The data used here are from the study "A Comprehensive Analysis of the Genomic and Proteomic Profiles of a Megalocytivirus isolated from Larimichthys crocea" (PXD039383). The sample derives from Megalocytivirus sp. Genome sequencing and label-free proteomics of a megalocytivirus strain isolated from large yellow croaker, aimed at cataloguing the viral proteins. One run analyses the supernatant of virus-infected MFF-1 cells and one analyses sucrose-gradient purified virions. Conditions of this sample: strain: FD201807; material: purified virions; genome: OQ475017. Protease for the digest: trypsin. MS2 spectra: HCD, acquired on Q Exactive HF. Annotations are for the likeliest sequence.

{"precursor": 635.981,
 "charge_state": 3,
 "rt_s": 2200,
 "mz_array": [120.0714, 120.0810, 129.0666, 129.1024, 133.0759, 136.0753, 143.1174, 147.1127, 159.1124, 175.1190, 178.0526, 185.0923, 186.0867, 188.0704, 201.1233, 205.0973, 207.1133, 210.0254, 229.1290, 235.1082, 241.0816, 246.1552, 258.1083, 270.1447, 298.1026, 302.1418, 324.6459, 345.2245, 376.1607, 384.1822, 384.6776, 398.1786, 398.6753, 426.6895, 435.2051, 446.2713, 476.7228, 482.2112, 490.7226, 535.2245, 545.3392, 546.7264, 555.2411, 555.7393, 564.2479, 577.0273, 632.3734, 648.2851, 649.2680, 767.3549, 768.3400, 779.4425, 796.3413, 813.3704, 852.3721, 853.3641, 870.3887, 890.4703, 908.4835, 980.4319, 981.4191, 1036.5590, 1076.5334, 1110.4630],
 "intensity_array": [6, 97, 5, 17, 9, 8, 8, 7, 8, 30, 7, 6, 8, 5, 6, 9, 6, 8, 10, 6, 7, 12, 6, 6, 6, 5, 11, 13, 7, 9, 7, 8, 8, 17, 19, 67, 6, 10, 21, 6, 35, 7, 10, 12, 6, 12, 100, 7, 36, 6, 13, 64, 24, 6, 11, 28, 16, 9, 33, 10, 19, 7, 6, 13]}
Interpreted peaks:
m/z 175.12: y1
m/z 246.16: y2
m/z 345.22: y3
m/z 446.27: y4
m/z 545.34: y5
m/z 632.37: y6
m/z 779.44: y7
m/z 908.48: y8
m/z 813.37: b7
m/z 870.39: b8
m/z 564.25: b10++
m/z 229.13: y2-NH3
m/z 890.47: y8-H2O
m/z 1076.53: y10-NH3
m/z 535.22: b5-NH3
m/z 648.29: b6-H2O
m/z 649.27: b6-NH3
m/z 324.65: b6-H2O++
m/z 796.34: b7-NH3
m/z 398.18: b7-H2O++
m/z 398.68: b7-NH3++
m/z 852.37: b8-H2O
m/z 853.36: b8-NH3
m/z 426.69: b8-H2O++
m/z 980.43: b9-H2O
m/z 981.42: b9-NH3
m/z 490.72: b9-H2O++
m/z 1110.46: b10-NH3
m/z 555.24: b10-H2O++
m/z 555.74: b10-NH3++
m/z 186.09: internal-AN
m/z 201.12: internal-VT
m/z 205.10: internal-FG
m/z 207.11: internal-FS-CO
m/z 235.11: internal-FS
m/z 258.11: internal-QE
m/z 120.08: immonium F
Call: QTGH[Carbamidomethyl]ANFGQEFSVTVAR (prob. 70%); alternatively [Carbamidomethyl]-QTGHANFGQEFSVTVAR (prob. 15%)
The site of the modification is ambiguous.
Neutral mass: 1904.921 Da